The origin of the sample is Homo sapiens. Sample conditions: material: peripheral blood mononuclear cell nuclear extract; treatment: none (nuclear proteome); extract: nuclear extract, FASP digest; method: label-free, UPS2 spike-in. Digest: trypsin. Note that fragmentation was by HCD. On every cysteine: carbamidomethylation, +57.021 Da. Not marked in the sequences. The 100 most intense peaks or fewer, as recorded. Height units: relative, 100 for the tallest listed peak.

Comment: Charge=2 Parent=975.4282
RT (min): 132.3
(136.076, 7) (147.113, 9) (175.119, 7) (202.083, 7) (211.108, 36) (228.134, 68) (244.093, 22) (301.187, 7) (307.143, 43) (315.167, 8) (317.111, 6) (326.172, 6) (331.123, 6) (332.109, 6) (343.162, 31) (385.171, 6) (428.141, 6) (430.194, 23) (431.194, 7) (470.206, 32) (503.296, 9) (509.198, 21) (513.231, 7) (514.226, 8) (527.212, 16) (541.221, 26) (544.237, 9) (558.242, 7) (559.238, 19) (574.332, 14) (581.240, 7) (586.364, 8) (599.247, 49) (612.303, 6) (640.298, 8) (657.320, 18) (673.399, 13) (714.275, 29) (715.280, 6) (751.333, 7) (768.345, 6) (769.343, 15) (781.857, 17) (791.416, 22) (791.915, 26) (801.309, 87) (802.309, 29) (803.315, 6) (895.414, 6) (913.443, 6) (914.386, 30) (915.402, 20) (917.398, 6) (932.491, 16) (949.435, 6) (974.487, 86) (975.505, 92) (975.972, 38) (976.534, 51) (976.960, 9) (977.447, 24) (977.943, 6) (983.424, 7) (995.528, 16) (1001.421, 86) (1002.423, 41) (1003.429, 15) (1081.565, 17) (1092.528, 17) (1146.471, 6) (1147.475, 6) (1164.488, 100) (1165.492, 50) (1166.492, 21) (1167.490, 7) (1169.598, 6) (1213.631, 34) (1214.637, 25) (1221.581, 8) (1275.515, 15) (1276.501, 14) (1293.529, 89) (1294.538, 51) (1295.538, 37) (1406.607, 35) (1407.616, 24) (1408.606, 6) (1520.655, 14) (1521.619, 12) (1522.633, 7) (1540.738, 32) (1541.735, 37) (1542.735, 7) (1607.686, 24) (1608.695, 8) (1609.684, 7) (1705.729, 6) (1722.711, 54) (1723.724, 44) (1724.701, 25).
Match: VQDSNLEYSLSDEYCK
Reliability: confident
Formula: C82H124N20O33S | Protein's organism: Homo sapiens | Observed mass: 1948.842 Da
Interpreted peaks: 147.113 = y1, 307.143 = y2, 470.206 = y3, 599.247 = y4, 714.275 = y5, 801.309 = y6, 914.386 = y7, 1001.421 = y8, 1164.488 = y9, 1293.529 = y10, 1406.607 = y11, 1520.655 = y12, 1607.686 = y13, 1722.711 = y14, 228.134 = b2, 343.162 = b3, 430.194 = b4, 544.237 = b5, 657.320 = b6, 949.435 = b8, 581.240 = y4-H2O, 983.424 = y8-H2O, 1146.471 = y9-H2O, 1275.515 = y10-H2O, 1276.501 = y10-NH3, 211.108 = b2-NH3, 527.212 = b5-NH3, 640.298 = b6-NH3, 768.345 = b7-H2O, 769.343 = b7-NH3, 315.167 = a3, 202.083 = int(SN), 244.093 = int(QD), 317.111 = int(DSN), 331.123 = int(QDS), 332.109 = int(SDE), 136.076 = immonium Y, 431.194 = b4 M+1, 715.280 = y5 M+1, 802.309 = y6 M+1, 803.315 = y6 M+2, 1002.423 = y8 M+1, 1003.429 = y8 M+2, 1147.475 = y9-H2O M+1, 1165.492 = y9 M+1, 1166.492 = y9 M+2, 1167.490 = y9 M+3, 1294.538 = y10 M+1, 1295.538 = y10 M+2, 1407.616 = y11 M+1, 1608.695 = y13 M+1, 1723.724 = y14 M+1